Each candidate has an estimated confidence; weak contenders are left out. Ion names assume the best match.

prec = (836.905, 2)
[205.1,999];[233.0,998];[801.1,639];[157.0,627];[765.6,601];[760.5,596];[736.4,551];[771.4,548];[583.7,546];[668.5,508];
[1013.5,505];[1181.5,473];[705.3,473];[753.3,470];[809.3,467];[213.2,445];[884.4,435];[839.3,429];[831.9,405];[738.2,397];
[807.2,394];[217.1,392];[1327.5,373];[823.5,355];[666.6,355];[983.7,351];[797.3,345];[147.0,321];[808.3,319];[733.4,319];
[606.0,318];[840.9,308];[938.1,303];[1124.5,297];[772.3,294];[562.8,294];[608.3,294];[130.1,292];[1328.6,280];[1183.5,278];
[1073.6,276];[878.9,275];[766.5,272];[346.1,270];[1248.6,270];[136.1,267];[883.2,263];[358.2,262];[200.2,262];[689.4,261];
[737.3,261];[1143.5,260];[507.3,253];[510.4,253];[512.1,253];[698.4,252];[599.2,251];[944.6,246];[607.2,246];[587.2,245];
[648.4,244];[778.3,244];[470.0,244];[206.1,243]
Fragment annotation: 130.1 [y1-NH3]; 147.0 [y1]; 205.1 [a2]; 233.0 [b2]; 346.1 [b3]; 507.3 [y8++]; 562.8 [y9-H2O++]; 771.4 [y6]; 884.4 [y7]; 1013.5 [y8]; 1124.5 [y9-H2O]; 1327.5 [y11]; 1328.6 [y11 13C]
Proposed sequence: TMIGQEELHNMEIK
Reliability: 90%
Runners-up: none
Modified residues: none
Molecular formula: C70H117N19O24S2
Calculated mass: 1671.7960 Da
Matched intensity: 25%
Protein match: Ferritin and Dps (Tery_2787, Q110V6)
Position in protein: 127-140
Species: Trichodesmium erythraeum

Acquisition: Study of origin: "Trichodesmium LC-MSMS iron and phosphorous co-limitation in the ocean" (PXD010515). The sample is from Trichodesmium erythraeum IMS101. Recorded for this sample: strain: IMS101. The peptides come from proteins digested with trypsin. The data come from Orbitrap Fusion. MS2 resolution: low (0.5 m/z tolerance).